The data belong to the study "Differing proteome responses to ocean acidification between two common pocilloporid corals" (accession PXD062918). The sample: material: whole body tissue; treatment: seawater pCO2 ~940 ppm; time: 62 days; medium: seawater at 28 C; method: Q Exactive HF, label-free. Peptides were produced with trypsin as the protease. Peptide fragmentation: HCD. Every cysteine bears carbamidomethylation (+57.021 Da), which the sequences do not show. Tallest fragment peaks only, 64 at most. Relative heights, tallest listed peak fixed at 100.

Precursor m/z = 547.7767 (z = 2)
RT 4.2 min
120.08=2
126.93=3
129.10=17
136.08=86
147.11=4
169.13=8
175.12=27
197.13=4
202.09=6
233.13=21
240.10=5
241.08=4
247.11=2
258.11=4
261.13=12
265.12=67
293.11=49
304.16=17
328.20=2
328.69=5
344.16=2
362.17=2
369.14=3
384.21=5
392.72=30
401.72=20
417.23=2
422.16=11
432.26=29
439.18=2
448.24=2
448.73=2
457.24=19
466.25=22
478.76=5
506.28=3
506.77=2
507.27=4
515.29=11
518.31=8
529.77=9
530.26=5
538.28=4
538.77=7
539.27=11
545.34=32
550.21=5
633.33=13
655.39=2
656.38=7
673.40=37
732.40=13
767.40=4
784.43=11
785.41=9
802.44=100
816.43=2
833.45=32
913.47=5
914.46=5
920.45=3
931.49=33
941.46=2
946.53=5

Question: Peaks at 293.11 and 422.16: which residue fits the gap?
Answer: Delta = 129.05; match: glutamate (E) (residue mass 129.04).

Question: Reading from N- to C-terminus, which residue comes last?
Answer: Arginine (R).

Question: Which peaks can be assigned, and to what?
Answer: y1 (175.12) | y2 (304.16) | y3 (432.26) | y4 (545.34) | y5 (673.40) | y6 (802.44) | y6++ (401.72) | y7 (931.49) | y7++ (466.25) | b2 (293.11) | b3 (422.16) | b4 (550.21) | y5-H2O (655.39) | y5-NH3 (656.38) | y5-H2O++ (328.20) | y5-NH3++ (328.69) | y6-H2O (784.43) | y6-NH3 (785.41) | y6-H2O++ (392.72) | y7-H2O (913.47) | y7-NH3 (914.46) | y7-H2O++ (457.24) | a2 (265.12) | prec-H2O++ (538.77) | prec-NH3++ (539.27) | int(EQ-H2O) (240.10) | int(EQ) (258.11) | imm. Y (136.08)

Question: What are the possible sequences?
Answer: YEEQLKER, very high, 99%

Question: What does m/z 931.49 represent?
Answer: Peak at m/z 931.49, assigned y7: the last 7 residues (EEQLKER), charge 1+.

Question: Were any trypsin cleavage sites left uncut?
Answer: 1: after K6.